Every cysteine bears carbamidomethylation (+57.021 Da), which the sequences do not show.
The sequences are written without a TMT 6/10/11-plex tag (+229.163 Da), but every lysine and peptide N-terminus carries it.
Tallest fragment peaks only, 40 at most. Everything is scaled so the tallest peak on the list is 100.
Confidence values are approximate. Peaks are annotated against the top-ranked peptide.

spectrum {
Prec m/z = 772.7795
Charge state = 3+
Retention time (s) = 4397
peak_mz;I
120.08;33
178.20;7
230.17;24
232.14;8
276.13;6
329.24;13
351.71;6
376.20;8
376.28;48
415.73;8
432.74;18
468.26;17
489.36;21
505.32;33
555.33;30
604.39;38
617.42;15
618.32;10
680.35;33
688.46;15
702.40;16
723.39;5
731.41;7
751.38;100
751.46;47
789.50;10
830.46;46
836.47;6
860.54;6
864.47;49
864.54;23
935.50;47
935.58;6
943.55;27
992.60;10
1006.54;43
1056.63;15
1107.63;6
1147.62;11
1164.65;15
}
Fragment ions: 376.28 is y1, 489.36 is y2, 617.42 is y3, 688.46 is y4, 789.50 is y5, 860.54 is y6, 1147.62 is y9, 329.24 is b1, 555.33 is b3, 702.40 is b4, 830.46 is b5, 943.55 is b6, 1056.63 is b7, 120.08 is immonium F, 230.17 is intact tag
First choice: VPEFQLLIGDDATAQLK
Certainty: 99%
Also possible: none
PTMs: only the fixed ones
Chemical formula: C100[13C]8H176N22[15N]2O31
Error: +1.0 ppm
Explained intensity: 37%
Organism: Mus musculus

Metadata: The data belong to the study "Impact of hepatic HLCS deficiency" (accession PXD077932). The sample was taken from Mus musculus. Peptides were generated by digestion with trypsin. Instrument: Orbitrap Fusion Lumos (fragmentation by HCD).